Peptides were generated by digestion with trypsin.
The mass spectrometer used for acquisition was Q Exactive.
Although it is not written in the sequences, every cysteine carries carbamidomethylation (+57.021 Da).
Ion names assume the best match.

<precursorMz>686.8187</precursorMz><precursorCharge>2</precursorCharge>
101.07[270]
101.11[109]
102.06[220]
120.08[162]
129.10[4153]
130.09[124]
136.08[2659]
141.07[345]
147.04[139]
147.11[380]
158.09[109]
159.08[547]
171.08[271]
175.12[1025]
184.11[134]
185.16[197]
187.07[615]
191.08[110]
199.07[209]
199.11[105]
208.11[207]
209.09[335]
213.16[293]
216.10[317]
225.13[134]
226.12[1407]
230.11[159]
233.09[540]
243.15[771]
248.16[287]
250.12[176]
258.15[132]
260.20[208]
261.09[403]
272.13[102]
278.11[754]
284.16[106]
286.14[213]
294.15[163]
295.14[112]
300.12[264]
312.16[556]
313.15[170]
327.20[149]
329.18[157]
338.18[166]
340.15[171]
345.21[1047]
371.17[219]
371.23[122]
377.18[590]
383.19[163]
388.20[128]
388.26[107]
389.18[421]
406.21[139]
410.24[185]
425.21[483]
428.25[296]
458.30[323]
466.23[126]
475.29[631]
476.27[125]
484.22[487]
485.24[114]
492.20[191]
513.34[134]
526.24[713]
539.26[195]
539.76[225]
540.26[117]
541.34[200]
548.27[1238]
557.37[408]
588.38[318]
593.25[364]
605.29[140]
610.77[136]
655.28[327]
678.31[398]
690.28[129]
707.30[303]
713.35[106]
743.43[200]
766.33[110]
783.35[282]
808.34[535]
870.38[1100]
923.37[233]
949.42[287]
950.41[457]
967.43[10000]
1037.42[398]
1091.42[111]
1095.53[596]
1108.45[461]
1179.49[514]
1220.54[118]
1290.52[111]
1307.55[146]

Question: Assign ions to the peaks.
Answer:
- 175.12: y1
- 338.18: y2
- 526.24: y4
- 655.28: y5
- 783.35: y6
- 870.38: y7
- 967.43: y8
- 484.22: y8(2+)
- 1095.53: y9
- 548.27: y9(2+)
- 605.29: y10(2+)
- 278.11: b2
- 406.21: b3
- 158.09: y1-NH3
- 949.42: y8-H2O
- 950.41: y8-NH3
- 539.26: y9-H2O(2+)
- 261.09: b2-NH3
- 388.20: b3-H2O
- 389.18: b3-NH3
- 250.12: a2
- 678.31: precursor-NH3(2+)
- 159.08: internal EG-CO
- 187.07: internal EG
- 216.10: internal SQ
- 243.15: internal NK
- 313.15: internal PSQ
- 101.07: Imm-Q
- 101.11: Imm-K
- 102.06: Imm-E
- 136.08: Imm-Y
- 539.76: y9-H2O(2+) M+1

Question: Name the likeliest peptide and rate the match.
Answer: YNKPSQEGMYR
Match confidence: firm

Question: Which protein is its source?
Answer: 4-hydroxy-tetrahydrodipicolinate synthase (dapA, A0AAP4DIR2), residues 108 to 118.